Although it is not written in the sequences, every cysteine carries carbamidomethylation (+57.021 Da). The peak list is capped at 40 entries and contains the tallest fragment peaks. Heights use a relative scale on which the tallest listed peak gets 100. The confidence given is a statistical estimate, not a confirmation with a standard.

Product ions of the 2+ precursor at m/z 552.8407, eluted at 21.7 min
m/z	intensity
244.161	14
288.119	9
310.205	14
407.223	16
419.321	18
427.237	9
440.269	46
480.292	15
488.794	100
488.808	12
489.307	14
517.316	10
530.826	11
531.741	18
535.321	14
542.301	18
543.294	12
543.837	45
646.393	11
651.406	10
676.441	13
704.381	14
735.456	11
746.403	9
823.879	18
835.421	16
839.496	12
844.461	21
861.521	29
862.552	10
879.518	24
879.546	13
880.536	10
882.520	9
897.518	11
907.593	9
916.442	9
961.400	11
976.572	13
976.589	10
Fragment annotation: y2 +PK at 244.161, y8 at 879.518, y8++ at 440.269, y9 +P at 976.589, y9++ at 488.794, b8 at 861.521, b6-NH3 at 646.393, precursor-H2O++ at 543.837, internal-PPLVQ at 535.321
Call: KPPLVQPTPK (confidence 0.80)

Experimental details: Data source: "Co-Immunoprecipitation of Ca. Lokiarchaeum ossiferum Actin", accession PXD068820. Biological source: Candidatus Lokiarchaeum ossiferum. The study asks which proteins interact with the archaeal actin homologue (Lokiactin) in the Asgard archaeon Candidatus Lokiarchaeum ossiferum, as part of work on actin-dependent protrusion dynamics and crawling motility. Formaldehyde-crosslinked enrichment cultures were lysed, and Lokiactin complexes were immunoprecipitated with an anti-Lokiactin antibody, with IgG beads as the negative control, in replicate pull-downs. Conditions of this sample: material: formaldehyde-crosslinked cell lysate; treatment: anti-Lokiactin antibody pull-down; extract: immunoprecipitation, on-bead digest. Proteolytic enzyme: trypsin. Source instrument: timsTOF HT.